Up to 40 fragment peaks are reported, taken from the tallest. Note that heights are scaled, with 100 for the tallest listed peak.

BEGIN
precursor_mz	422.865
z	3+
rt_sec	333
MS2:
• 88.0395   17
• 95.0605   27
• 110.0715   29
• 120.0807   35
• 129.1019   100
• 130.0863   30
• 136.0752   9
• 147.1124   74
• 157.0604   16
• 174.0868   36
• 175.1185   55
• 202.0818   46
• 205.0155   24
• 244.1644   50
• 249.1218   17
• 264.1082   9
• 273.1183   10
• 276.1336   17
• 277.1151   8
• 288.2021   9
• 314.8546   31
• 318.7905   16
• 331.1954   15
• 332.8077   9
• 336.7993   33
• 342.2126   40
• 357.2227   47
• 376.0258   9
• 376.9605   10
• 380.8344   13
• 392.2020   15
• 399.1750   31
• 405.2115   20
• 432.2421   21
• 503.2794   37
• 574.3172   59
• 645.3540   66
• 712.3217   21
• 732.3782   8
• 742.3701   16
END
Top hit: no confident match
Some peaks fit a peptide that may have been co-isolated: NSAAATSPK [z=2] - y1 147.1124, b2 202.0818, y2 244.1644, b3 273.1183, y3 331.1954, y4 432.2421, y5 503.2794, y6 574.3172, y7 645.3540

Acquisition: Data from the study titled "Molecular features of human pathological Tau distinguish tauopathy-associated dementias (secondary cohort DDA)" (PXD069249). The sample comes from Homo sapiens. Conditions of this sample: material: brain tissue, Brodmann area 39; extract: sarkosyl-insoluble fraction; clinical group: corticobasal degeneration. Digestion of the proteins employed trypsin. The mass spectrometer used was Q Exactive HF, with HCD as the fragmentation method.